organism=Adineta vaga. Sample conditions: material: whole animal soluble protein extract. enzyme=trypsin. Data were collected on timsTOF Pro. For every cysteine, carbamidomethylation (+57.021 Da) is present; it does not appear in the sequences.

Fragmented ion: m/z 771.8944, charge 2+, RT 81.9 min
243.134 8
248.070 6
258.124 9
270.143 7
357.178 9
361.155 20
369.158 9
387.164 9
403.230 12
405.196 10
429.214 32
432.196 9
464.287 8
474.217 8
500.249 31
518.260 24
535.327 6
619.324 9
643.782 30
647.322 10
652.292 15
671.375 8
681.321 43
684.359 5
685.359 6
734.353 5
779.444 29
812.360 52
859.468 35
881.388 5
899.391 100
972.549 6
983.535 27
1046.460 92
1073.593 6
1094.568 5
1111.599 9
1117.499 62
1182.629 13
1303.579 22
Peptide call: SCLAQGFPFAFGLK
How sure: 0.99
Precursor mass error: +2.7 ppm
Matched intensity: 16%
Bonds covered: 7 of 13
Precursor neutral mass: 1541.774 Da
Order taken from the database: S1-C2, G6-F7, P8-F9, F11-K14
Marked peaks: 248.07 is b(2), 361.16 is b(3), 432.20 is b(4), 464.29 is y(4), 535.33 is y(5), 779.44 is y(7), 983.54 is y(9), 1094.57 is y(10)-NH3, 1111.60 is y(10), 1182.63 is y(11)
Likely interfering peptide: LDQLIYIPLPDDK/2 at m/z 771.93, with 357.18 is b(3), 474.22 is y(4), 684.36 is y(6), 1073.59 is y(9)